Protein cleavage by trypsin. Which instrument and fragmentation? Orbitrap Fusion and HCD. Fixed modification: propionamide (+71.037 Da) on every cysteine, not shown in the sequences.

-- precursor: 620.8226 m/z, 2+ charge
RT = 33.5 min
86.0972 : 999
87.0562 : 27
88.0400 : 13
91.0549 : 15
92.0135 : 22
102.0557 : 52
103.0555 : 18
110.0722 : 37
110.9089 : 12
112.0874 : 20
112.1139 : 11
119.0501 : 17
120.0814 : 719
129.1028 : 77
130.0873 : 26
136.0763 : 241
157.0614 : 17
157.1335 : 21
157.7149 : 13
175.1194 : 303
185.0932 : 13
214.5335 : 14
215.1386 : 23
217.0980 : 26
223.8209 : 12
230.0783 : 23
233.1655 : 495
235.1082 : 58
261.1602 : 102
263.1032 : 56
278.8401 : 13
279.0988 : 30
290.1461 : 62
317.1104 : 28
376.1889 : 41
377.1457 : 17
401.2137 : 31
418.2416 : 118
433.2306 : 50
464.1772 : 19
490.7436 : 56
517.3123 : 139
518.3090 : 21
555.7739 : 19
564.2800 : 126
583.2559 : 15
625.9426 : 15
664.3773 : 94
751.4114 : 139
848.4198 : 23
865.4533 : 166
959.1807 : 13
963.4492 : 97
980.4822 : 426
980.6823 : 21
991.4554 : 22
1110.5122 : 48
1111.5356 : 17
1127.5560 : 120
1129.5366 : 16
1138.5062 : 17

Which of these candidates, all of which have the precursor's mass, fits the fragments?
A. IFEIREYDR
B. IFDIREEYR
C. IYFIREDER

B = IFDIREEYR. Ion matches (b and y): 7 for A, 9 for B and 3 for C.

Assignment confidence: 0.85
Labelled peaks:
* 86.0972 = imm L/I
* 88.0400 = imm D
* 102.0557 = imm E
* 112.0874 = imm R-NH3
* 120.0814 = imm F
* 136.0763 = imm Y
* 175.1194 = y1
* 233.1655 = a2
* 235.1082 = internal FD-CO
* 261.1602 = b2
* 263.1032 = internal FD
* 376.1889 = b3
* 433.2306 = y6++
* 490.7436 = y7++
* 564.2800 = y8++
* 848.4198 = y6-NH3
* 865.4533 = y6
* 963.4492 = y7-NH3
* 980.4822 = y7
* 1127.5560 = y8